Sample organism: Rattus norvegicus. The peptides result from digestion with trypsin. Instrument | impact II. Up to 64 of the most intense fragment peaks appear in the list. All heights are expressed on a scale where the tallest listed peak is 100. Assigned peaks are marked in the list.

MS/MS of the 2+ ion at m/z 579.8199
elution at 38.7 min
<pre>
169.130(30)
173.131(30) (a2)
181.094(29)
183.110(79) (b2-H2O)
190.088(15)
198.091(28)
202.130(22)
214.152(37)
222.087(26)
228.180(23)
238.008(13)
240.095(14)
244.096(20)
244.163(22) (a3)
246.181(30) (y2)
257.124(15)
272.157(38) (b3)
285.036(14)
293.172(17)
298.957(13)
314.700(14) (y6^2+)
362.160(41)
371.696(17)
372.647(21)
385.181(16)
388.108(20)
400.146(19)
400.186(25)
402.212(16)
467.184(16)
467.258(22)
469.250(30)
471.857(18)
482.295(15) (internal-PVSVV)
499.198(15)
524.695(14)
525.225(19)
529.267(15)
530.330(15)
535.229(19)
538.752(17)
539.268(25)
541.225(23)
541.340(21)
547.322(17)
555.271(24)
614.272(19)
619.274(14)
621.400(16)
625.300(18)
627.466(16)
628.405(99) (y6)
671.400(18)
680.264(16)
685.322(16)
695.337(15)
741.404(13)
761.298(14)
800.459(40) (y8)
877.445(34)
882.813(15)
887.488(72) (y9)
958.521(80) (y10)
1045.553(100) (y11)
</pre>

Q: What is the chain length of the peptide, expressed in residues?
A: Residues: 12.

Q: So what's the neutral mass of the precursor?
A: 1157.625 Da [(m/z − 1.00728) × 2].

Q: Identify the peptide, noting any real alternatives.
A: LSASGDPVSVVK
Confidence in the match: 99%
Runners-up: n/a